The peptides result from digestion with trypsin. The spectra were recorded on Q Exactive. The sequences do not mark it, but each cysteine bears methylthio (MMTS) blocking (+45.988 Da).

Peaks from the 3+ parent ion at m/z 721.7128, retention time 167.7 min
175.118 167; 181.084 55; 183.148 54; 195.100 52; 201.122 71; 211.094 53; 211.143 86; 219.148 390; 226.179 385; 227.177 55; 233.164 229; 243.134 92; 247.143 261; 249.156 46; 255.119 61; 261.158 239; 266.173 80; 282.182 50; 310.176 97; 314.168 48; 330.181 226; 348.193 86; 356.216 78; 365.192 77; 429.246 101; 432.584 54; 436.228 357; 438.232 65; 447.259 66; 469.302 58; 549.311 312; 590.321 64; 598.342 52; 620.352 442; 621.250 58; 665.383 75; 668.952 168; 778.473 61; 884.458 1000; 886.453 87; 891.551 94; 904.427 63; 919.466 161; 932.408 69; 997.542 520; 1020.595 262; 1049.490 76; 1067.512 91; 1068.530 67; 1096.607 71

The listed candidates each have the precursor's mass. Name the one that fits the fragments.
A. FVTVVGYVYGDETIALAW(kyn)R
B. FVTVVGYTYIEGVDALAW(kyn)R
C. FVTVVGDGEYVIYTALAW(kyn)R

C, which is FVTVVGDGEYVIYTALAW(kyn)R. Matched fragment ions of the b and y series: 8 for A, 8 for B and 13 for C.

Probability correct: 0.90
Matched peaks:
884.458	y7
997.542	y8
620.352	y5
219.148	a2
436.228	y3
549.311	y4
247.143	b2
330.181	b3-H2O
175.118	y1
429.246	b4-H2O
1067.512	b10
348.193	b3
365.192	y2
1049.490	b10-H2O
201.122	int. VT
1096.607	y9
447.259	b4
904.427	b9